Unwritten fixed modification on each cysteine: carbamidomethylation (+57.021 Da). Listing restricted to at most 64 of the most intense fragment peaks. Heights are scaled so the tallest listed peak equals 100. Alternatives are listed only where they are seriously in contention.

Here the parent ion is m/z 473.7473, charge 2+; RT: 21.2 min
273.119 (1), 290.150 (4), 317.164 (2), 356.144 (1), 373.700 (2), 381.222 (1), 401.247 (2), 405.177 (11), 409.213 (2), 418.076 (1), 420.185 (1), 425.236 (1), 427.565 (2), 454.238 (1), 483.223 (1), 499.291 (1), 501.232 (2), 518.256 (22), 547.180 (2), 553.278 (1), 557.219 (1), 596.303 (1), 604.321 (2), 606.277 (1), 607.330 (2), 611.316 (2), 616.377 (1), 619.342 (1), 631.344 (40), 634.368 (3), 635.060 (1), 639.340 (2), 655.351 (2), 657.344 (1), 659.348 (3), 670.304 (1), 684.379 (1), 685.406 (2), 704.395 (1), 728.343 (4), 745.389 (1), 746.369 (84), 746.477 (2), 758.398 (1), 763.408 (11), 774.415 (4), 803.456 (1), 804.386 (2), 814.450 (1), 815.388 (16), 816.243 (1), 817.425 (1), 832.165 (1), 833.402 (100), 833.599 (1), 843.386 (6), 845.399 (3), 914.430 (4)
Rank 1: LSDLLDDR
Confidence in the match: confident
PTMs: none
Monoisotopic mass: 945.4767 Da
Matched intensity: 76%
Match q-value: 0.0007
Observed mass: 945.480 Da
Interpreted peaks: y2-NH3+ 273.119; y2+ 290.150; y3+ 405.177; y4-NH3+ 501.232; y4+ 518.256; y5+ 631.344; b6-H2O+ 639.340; b6+ 657.344; y6-H2O+ 728.343; y6+ 746.369; y7-H2O+ 815.388; y7+ 833.402

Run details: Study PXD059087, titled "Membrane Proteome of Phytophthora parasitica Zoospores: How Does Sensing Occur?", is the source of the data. The analysed material came from Phytophthora nicotianae. Recorded for this sample: material: zoospore cell body membrane fraction; time: zoospore stage; medium: V8 liquid medium, then 2% water agar for 7 days, zoospores released in water; extract: membrane-enriched (Mem-PER), SDS-PAGE gel band in-gel tryptic digest. Protein cleavage by trypsin. Mass spectrometer used: timsTOF Pro.